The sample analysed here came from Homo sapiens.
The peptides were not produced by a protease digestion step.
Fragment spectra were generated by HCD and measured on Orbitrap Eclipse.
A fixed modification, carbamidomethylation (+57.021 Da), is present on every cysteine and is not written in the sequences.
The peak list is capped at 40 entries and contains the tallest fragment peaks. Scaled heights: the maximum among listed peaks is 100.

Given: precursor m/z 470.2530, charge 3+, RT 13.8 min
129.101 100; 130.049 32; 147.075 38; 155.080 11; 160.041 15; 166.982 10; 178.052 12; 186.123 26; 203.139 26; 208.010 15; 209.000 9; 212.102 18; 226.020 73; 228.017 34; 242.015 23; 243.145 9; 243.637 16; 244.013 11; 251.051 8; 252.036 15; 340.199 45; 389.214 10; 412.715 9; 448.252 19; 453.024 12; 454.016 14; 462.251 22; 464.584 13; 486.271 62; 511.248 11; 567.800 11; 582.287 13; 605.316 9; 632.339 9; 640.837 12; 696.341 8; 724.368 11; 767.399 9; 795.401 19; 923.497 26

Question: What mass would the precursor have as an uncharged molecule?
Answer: From (m/z − 1.00728) × 3 we get 1407.737 Da.

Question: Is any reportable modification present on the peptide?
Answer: No.

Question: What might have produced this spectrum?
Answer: KAGKGMHGGVPGGKQ (confidence 0.99)

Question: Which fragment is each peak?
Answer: 130.05 y1-NH3 | 147.08 y1 | 212.10 internal PGG | 243.15 internal GKG | 243.64 y5²⁺ | 340.20 internal PGGK | 389.21 y4 | 412.72 b9²⁺ | 462.25 b10²⁺ | 464.58 precursor-NH3³⁺ | 486.27 y5 | 567.80 b13²⁺ | 605.32 y13²⁺ | 640.84 y14²⁺ | 767.40 b8 | 923.50 b10

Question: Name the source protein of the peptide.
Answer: Extracellular glycoprotein lacritin (LACRT, Q9GZZ8), residues 101 to 115.